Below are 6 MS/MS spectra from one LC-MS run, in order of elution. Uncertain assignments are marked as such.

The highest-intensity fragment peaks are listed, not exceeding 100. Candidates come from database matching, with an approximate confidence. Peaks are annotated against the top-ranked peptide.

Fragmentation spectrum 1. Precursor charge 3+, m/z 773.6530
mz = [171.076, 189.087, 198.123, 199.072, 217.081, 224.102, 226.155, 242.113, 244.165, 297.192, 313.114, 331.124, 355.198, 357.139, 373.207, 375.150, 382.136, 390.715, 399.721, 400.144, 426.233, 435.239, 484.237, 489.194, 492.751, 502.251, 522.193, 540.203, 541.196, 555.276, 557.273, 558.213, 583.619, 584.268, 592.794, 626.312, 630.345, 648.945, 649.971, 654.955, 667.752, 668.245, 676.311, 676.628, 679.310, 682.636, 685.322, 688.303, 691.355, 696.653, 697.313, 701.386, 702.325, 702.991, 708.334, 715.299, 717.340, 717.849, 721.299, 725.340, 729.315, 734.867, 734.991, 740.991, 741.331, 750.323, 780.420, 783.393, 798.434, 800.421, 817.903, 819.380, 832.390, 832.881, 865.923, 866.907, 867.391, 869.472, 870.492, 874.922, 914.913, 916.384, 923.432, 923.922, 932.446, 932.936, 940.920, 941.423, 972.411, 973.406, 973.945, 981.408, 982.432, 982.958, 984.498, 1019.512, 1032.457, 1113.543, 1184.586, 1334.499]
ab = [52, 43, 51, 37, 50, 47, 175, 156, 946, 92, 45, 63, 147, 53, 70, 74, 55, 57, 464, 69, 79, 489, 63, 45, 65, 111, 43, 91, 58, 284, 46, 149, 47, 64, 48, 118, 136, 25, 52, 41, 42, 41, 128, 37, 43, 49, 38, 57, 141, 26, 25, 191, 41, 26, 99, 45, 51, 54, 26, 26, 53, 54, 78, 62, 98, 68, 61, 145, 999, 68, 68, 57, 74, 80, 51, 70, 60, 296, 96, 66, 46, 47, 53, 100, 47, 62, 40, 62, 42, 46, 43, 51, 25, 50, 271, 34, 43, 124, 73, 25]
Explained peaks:
171.076  int(ST-H2O)
189.087  int(ST)
199.072  int(TD-H2O)
217.081  int(TD)
226.155  y(2)-H2O
242.113  b(3)-H2O
244.165  y(2)
297.192  int(PAK)
313.114  int(TDN-H2O)
331.124  int(TDN)
355.198  y(3)-H2O
357.139  b(4)-H2O
373.207  y(3)
375.150  b(4)
390.715  y(7)-H2O++
399.721  y(7)++
426.233  y(8)-H2O++
435.239  y(8)++
484.237  y(4)-H2O
489.194  b(5)
492.751  y(9)++
502.251  y(4)
555.276  int(PAKEE)
557.273  y(10)++
558.213  b(6)-H3PO4
592.794  y(11)++
630.345  y(5)
691.355  y(13)-H3PO4++
701.386  y(6)
734.867  y(14)-H3PO4++
740.991  precursor-H3PO4+++
741.331  precursor-H3PO4+++ isotope
780.420  y(7)-H2O
783.393  y(15)-H3PO4++
798.434  y(7)
832.390  y(15)++
869.472  y(8)
923.922  y(17)-H3PO4++
984.498  y(9)
1113.543  y(10)
1184.586  y(11)
Ranked matches:
1) ASTDNS[Phospho]PSS[Phospho]KAEDAPAKEEPK (prob. 85%)
2) ASTDNS[Phospho]PS[Phospho]SKAEDAPAKEEPK (prob. 10%)
Too few site-determining ions to place the modification firmly.
Measured neutral mass: 2317.937 Da

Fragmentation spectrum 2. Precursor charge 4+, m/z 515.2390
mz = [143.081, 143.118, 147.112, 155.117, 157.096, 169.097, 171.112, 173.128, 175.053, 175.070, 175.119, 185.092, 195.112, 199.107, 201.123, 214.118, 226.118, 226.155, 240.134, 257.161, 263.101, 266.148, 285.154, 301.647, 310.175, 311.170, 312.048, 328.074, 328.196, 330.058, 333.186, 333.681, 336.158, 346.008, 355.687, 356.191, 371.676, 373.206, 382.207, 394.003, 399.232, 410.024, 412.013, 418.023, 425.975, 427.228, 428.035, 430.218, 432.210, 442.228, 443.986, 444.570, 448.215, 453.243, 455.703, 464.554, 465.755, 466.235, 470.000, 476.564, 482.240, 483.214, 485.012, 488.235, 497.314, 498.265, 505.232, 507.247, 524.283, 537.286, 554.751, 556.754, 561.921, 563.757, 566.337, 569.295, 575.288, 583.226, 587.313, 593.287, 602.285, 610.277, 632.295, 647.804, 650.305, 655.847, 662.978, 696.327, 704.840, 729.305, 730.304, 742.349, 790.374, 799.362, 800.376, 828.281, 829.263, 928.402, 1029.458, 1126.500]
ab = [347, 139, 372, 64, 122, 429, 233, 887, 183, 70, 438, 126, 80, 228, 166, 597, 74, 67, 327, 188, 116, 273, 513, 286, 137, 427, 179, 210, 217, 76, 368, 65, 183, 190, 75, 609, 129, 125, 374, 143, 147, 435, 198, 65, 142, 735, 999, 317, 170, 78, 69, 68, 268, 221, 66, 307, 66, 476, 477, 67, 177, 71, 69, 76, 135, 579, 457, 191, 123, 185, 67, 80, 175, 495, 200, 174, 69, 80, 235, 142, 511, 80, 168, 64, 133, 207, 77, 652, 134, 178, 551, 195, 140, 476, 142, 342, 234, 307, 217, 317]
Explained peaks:
143.081  b(2)
175.119  y(1)
214.118  b(3)
240.134  int(AAP)
257.161  a(4)
266.148  int(APP)
285.154  b(4)
301.647  y(6)++
311.170  int(AAAP)
328.196  a(5)
333.186  y(3)
336.158  y(7)-H3PO4++
356.191  b(5)
371.676  y(8)-H3PO4++
399.232  a(6)
427.228  b(6)
448.215  y(4)
498.265  b(7)
505.232  y(5)
563.757  y(12)-H3PO4++
569.295  b(8)
593.287  int(PPAPTE)
602.285  y(6)
647.804  y(14)-H3PO4++
696.327  y(15)-H3PO4++
742.349  y(8)-H3PO4
799.362  y(9)-H3PO4
928.402  y(10)-H3PO4
1029.458  y(11)-H3PO4
1126.500  y(12)-H3PO4
Ranked matches:
1) AAAAAAAAPPAPTEGAS[Phospho]PGDSAR (prob. 99%)
Taxon: Macaca mulatta; Measured neutral mass: 2056.927 Da

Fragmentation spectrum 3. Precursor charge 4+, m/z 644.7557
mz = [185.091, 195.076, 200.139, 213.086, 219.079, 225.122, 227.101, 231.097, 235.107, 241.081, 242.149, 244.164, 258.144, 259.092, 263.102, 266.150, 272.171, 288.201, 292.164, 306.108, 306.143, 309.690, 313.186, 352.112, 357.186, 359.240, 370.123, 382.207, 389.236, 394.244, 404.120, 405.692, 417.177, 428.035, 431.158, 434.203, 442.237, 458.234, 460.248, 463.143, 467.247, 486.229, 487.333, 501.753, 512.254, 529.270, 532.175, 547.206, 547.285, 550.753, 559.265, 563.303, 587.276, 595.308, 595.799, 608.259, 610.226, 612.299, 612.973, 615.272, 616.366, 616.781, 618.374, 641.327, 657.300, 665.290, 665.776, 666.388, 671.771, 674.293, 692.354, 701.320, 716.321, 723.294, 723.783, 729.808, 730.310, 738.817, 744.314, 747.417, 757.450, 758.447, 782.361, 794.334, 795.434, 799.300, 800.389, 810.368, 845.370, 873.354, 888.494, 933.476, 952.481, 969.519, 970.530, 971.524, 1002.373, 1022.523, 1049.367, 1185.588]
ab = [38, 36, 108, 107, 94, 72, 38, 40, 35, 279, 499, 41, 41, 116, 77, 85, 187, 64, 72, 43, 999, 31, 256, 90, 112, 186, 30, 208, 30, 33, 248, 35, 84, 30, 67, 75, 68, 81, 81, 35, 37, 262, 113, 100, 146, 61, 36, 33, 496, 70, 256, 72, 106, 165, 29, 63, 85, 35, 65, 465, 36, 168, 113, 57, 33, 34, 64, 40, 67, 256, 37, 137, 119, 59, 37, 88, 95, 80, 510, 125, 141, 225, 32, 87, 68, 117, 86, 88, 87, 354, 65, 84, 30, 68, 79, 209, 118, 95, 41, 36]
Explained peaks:
235.107  b(4)-NH3++
288.201  y(2)
309.690  y(5)++
357.186  b(3)
359.240  y(3)
458.234  y(8)-H2O++
467.247  y(8)++
486.229  b(4)
487.333  y(4)
501.753  y(9)-H3PO4++
550.753  y(9)++
559.265  y(10)-H3PO4++
587.276  a(5)
608.259  y(10)++
615.272  b(5)
616.781  y(11)-H3PO4++
618.374  y(5)
665.776  y(11)++
674.293  y(12)-H3PO4++
716.321  a(6)
723.294  y(12)++
738.817  y(13)-H3PO4++
744.314  b(6)
747.417  y(6)
873.354  b(7)
933.476  y(8)
Ranked matches:
1) RAEEEEEEEDDDS[Phospho]GEEMKALR (prob. 99%)
Measured neutral mass: 2574.994 Da

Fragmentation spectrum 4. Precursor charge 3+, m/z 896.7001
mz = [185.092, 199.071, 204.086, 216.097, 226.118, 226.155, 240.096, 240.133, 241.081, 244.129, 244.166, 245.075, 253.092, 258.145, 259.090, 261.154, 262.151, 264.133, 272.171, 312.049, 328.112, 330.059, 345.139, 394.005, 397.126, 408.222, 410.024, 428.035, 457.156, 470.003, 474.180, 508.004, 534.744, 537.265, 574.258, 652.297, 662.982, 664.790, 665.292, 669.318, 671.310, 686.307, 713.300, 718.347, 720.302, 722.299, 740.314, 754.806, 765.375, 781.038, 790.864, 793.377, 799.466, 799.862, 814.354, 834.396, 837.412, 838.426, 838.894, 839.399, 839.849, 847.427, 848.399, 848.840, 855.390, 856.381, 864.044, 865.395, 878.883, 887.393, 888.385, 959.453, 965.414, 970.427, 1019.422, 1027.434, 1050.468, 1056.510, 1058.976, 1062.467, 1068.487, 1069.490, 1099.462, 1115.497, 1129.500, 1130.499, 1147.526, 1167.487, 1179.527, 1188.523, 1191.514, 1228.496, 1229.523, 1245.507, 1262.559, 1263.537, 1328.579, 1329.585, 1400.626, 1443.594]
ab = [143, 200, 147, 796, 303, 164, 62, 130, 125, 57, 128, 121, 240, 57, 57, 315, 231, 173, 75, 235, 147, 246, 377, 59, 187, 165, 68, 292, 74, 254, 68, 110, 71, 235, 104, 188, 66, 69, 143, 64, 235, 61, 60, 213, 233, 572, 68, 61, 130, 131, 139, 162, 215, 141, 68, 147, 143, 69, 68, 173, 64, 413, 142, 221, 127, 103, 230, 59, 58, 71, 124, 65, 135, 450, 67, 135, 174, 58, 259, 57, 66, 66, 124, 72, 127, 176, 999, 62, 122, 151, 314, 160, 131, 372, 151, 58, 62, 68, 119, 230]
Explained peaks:
185.092  int(PS)
199.071  b(2)-NH3
216.097  b(2)
226.155  int(PK)
241.081  int(EE-H2O)
244.129  y(2)-NH3
245.075  int(DE)
253.092  int(HD)
259.090  int(EE)
261.154  y(2)
328.112  b(3)-NH3
345.139  b(3)
408.222  y(3)
457.156  b(4)-NH3
474.180  b(4)
537.265  y(4)
574.258  y(10)-H3PO4++
652.297  y(5)
664.790  b(11)++
713.300  b(12)-H2O++
722.299  b(12)++
765.375  y(6)
814.354  b(7)
834.396  y(7)-H3PO4
864.044  precursor-H3PO4+++
1027.434  b(18)-H3PO4++
1050.468  y(9)-H3PO4
1058.976  y(18)-H3PO4++
1062.467  b(9)
1147.526  y(10)-H3PO4
1191.514  b(10)
1245.507  y(10)
1262.559  y(11)-H3PO4
1328.579  b(11)
1329.585  b(11) isotope
1443.594  b(12)
Ranked matches:
1) SQEEPKDTFEHDPSES[Phospho]IDEFNK (prob. 85%)
2) something else (prob. 15%)
Measured neutral mass: 2687.078 Da

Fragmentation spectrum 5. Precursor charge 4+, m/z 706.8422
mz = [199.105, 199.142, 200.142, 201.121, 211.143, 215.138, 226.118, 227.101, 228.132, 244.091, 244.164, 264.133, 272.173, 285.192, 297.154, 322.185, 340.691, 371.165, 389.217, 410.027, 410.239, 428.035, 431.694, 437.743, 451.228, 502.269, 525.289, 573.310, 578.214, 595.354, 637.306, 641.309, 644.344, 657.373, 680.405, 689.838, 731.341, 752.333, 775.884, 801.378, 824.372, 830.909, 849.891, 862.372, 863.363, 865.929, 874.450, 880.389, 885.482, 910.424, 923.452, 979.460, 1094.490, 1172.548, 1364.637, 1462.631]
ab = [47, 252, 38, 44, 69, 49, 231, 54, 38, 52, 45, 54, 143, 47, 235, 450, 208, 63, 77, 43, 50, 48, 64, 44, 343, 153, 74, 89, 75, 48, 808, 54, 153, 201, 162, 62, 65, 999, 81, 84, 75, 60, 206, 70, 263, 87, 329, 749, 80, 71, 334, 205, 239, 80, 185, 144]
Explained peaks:
199.142  b(2)
226.118  y(3)++
228.132  int(VQ)
244.091  int(QD)
285.192  int(VGK)
297.154  int(PAQ)
322.185  y(2)
410.239  int(PAQL)
431.694  y(6)-H2O++
451.228  y(3)
637.306  y(4)
680.405  b(7)
752.333  y(5)
824.372  y(13)-H3PO4++
862.372  y(6)-H2O
863.363  y(6)-NH3
865.929  b(16)++
874.450  b(17)-H3PO4++
880.389  y(6)
979.460  y(7)
1094.490  y(8)
Ranked matches:
1) VVGKPAQLGTQRS[Phospho]QEADVQDWEFR (prob. 75%)
2) VVGKPAQLGT[Phospho]QRSQEADVQDWEFR (prob. 10%)
Too few site-determining ions to place the modification firmly.
Measured neutral mass: 2823.340 Da

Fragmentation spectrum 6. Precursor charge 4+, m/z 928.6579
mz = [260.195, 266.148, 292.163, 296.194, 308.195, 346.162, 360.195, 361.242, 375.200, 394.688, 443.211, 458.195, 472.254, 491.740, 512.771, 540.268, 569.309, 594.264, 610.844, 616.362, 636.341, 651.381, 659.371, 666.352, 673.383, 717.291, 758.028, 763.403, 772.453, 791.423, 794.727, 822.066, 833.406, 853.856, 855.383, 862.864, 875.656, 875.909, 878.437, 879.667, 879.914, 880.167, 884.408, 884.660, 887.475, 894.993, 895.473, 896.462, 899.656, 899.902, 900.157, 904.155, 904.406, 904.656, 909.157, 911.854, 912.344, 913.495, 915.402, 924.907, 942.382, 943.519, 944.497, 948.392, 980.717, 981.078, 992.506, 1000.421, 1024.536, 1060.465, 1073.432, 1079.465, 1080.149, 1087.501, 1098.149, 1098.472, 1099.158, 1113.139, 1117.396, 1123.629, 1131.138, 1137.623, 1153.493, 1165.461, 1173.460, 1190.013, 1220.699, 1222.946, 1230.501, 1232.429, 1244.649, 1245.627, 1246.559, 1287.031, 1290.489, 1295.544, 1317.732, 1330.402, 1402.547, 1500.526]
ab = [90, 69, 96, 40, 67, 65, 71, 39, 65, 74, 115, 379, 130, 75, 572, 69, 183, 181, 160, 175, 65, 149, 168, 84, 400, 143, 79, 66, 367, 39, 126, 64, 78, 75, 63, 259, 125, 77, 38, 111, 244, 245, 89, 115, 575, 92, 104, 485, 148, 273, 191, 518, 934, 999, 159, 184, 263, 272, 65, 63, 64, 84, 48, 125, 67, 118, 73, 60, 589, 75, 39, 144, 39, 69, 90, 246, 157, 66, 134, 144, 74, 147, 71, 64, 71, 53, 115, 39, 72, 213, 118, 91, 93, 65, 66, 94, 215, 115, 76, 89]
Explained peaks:
260.195  y(2)
361.242  y(3)
458.195  b(4)
512.771  y(10)++
569.309  y(11)++
616.362  y(6)
673.383  y(7)
717.291  b(7)
772.453  y(8)
794.727  y(22)+++
887.475  y(9)
896.462  y(17)++
904.155  precursor-H3PO4++++
904.406  precursor-H3PO4++++ isotope
904.656  precursor-H3PO4++++ 2nd isotope
911.854  b(17)-H3PO4++
942.382  b(25)+++
980.717  b(26)+++
1024.536  y(10)
1073.432  b(20)-H3PO4++
1137.623  y(11)
1222.946  b(22)-NH3++
1232.429  b(12)-H3PO4
1295.544  b(24)-H3PO4++
1330.402  b(12)
1402.547  b(14)-H3PO4
1500.526  b(14)
Ranked matches:
1) RGEDAGMS[Phospho]SEDDGLPRS[Phospho]PPEMSLLHDVGPGTTIK (prob. 55%)
2) RGEDAGMSS[Phospho]EDDGLPRS[Phospho]PPEMSLLHDVGPGTTIK (prob. 35%)
Too few site-determining ions to place the modification firmly.
Measured neutral mass: 3710.602 Da

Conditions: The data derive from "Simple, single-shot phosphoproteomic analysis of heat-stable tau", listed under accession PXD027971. Species in the dataset: Macaca mulatta and Rattus norvegicus. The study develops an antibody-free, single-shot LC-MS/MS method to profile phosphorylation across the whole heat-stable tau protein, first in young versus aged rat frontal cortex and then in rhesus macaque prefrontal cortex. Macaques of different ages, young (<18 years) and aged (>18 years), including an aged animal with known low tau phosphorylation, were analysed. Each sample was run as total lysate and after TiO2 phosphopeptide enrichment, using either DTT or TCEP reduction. Experimental condition: material: dorsolateral prefrontal cortex; time: 25.3 years of age; age group: aged; extract: heat-stable fraction, TiO2 phosphopeptide enrichment. Peptides were produced with trypsin as the protease. Source instrument: Q Exactive.